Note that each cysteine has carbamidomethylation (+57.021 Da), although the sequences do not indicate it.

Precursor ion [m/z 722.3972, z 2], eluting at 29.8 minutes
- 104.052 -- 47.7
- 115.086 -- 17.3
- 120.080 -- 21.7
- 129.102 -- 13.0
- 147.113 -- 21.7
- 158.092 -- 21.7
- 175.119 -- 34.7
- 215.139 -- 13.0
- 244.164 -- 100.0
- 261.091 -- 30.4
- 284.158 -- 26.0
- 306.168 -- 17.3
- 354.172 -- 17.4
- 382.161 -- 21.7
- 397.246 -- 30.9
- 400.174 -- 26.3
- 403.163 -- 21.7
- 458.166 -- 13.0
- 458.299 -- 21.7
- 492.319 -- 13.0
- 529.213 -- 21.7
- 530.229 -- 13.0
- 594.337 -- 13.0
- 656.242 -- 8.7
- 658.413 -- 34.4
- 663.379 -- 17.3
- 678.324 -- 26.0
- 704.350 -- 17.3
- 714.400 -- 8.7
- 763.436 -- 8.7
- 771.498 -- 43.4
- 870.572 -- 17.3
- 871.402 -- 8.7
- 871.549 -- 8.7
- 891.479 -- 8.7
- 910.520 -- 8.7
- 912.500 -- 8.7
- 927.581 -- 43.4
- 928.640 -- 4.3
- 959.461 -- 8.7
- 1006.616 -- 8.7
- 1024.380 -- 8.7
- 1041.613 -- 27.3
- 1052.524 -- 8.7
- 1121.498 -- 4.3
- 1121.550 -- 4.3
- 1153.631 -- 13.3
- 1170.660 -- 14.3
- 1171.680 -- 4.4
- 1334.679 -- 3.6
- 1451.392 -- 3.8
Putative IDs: {"AAMENGVLTVTIPK": "high"}
Monoisotopic mass: 1442.7803 Da | Precursor error: -0.3 ppm | Explained intensity: 50% | Bond coverage: 9 of 13 | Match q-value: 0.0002 | Protein: 18.5 kDa class I heat shock protein-like (LOC101504192, A0A1S2YKH8) | Position in protein: 127-140 | Taxon: Cicer arietinum
Ion assignments: 104.05 [imm(M)], 115.09 [a2+], 129.10 [y1-H2O+], 147.11 [y1+], 215.14 [int LT], 244.16 [y2+], 261.09 [int ME], 403.16 [b4+], 458.30 [y4+], 658.41 [y6+], 771.50 [y7+], 870.57 [y8+], 927.58 [y9+], 1041.61 [y10+], 1153.63 [y11-NH3+], 1170.66 [y11+]

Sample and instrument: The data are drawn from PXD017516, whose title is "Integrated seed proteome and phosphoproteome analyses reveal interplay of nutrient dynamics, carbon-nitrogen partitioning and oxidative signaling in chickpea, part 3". The analysed material came from Cicer arietinum. The sample: material: seed; extract: TiO2 phosphopeptide enrichment. The digest was prepared with trypsin. Mass spectrometer used: TripleTOF 6600.